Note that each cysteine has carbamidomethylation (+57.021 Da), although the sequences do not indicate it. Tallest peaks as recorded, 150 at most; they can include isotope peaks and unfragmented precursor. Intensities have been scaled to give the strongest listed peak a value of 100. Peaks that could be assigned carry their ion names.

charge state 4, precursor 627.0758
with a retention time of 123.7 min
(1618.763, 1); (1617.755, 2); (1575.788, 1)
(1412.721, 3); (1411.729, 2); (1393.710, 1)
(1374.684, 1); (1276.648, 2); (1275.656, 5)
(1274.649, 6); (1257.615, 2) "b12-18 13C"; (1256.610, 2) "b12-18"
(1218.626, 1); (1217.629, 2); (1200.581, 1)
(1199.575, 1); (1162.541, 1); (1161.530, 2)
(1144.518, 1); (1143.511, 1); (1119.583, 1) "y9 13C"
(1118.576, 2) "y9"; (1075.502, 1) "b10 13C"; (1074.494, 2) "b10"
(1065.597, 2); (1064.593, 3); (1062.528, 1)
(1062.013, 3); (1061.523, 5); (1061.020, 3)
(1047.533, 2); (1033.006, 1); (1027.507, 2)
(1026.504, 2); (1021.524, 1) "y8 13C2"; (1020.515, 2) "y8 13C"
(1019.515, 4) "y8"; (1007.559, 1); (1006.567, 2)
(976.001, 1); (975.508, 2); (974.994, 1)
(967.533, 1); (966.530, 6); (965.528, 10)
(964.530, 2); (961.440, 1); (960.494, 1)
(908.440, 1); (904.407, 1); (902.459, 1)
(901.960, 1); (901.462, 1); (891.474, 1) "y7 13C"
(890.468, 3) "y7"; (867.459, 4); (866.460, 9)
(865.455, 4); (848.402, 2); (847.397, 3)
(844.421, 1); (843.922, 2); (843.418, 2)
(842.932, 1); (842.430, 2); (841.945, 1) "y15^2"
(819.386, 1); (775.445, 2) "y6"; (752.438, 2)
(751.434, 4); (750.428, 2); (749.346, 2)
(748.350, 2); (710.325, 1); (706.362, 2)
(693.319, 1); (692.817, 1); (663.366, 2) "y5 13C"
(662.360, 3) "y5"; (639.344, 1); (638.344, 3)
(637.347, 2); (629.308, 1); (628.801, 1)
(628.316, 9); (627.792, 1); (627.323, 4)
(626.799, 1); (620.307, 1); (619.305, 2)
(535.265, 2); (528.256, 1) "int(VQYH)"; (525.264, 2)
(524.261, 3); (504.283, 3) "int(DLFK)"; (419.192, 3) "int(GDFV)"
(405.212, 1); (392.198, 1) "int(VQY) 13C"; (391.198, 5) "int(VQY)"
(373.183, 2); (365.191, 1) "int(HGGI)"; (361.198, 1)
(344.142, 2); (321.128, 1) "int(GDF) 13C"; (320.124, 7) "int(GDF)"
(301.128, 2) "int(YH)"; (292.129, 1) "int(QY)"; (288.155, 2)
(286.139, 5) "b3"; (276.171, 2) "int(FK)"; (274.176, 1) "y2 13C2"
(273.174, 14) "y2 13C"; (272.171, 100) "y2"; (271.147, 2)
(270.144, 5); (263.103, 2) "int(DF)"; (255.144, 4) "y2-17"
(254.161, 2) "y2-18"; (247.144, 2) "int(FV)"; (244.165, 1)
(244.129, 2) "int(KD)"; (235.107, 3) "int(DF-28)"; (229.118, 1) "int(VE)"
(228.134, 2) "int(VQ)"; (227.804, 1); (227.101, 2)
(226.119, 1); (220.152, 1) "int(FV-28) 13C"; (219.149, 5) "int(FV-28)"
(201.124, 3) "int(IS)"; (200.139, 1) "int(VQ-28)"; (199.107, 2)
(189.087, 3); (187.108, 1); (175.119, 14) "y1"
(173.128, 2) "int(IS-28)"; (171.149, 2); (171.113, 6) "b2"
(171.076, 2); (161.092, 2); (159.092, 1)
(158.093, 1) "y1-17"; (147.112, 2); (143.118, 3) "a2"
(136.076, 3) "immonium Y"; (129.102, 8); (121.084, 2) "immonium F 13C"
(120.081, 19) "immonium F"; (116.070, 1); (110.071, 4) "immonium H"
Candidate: IGDFVQYHGGISLVEDLFKDPR
P(correct): 0.99
Modified residues: none | Molecular formula: C115H173N29O34 | Precursor mass error: +1.6 ppm | Intensity explained: 54%
Likely co-fragmented peptide: TSVVDLLYWR (2+, m/z 626.34): b2 189.087, b3 288.155, y2 361.198, y3 524.261, y4 637.347, y5 750.428, y6 865.455, y7 964.530

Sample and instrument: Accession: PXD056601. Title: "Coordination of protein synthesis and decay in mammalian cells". Organism(s): Mus musculus. Digestion: trypsin. Data were collected with HCD fragmentation on Orbitrap Exploris 480.